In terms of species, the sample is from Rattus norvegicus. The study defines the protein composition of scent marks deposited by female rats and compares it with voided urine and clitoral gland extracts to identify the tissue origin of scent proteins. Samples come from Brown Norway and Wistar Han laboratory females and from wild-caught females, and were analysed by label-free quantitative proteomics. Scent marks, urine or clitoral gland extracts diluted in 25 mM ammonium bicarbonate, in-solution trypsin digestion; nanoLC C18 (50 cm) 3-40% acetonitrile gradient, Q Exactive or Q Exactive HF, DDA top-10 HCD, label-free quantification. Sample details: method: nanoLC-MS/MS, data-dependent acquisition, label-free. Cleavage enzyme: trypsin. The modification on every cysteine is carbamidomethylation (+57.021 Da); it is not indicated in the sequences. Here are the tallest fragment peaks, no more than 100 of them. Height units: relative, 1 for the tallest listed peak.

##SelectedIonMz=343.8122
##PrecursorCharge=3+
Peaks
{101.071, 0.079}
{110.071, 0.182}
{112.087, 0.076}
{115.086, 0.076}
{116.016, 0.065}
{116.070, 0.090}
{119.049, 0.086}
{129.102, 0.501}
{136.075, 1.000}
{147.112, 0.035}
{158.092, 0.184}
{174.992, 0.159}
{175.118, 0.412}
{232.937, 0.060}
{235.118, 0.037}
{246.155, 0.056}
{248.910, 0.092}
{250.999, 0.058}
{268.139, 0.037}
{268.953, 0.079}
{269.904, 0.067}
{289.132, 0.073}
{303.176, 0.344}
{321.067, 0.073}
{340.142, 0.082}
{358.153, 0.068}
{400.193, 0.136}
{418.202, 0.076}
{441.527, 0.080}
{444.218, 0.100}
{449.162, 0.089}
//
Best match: KCCYDGAR (confidence 0.99)
Theoretical neutral mass: 1028.4168 Da; Precursor mass error: -2.0 ppm; Cleavages seen: 6 of 7; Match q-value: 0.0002; Order taken from the database: K1-C2
Explained peaks: 175.118 [y1], 246.155 [y2], 303.176 [y3], 418.202 [y4], 289.132 [b2], 449.162 [b3], 158.092 [y1-NH3], 400.193 [y4-H2O], 321.067 [CC internal], 112.087 [R-NH3 immonium], 136.075 [Y immonium]